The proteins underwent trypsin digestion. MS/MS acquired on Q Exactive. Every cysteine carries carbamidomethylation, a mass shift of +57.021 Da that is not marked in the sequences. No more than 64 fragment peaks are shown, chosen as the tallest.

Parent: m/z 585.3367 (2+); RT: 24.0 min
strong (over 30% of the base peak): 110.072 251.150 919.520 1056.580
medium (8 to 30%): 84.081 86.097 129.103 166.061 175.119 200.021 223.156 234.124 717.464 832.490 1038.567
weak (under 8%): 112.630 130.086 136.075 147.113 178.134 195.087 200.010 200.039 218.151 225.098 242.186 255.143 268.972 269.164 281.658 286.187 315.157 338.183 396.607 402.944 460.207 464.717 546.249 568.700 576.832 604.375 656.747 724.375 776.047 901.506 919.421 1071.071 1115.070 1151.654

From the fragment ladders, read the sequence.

The 2+ precursor at m/z 585.3367 corresponds to a neutral mass of 1168.659 Da.

Series: y; read from: C-terminus; start: water plus a proton (19.018):
y1 175.119: +156.101 = R
y(n) 604.375: +429.256 = a gap, left open
y(n) 717.464: +113.089 = L/I
y(n) 832.490: +115.026 = D
y(n) 919.520: +87.030 = S
y(n) 1056.580: +137.060 = H
From the last y ion up to MH+: 113.09 = L/I

b ions read from the N-terminal end; the starting point is a proton (1.007):
b2 251.150: +250.143 = possibly H + L/I (order not shown)
b3 338.183: +87.033 = S

Reading, N- to C-terminus: LHSDL[429.256]R (unresolved stretches are given as masses). I and L are not distinguished.

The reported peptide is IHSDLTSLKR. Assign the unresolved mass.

429.256: TSLK, 429.259 by calculation
The whole peptide comes to 1168.656 Da, against 1168.659 measured.

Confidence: very strong, 99%
Labelled peaks:
* 175.119 = y1
* 604.375 = y5
* 717.464 = y6
* 832.490 = y7
* 919.520 = y8
* 1056.580 = y9
* 251.150 = b2
* 338.183 = b3
* 286.187 = y2-NH3
* 901.506 = y8-H2O
* 1038.567 = y9-H2O
* 223.156 = a2
* 225.098 = int. HS
* 242.186 = int. LK
* 84.081 = imm. K-NH3
* 86.097 = imm. L/I
* 110.072 = imm. H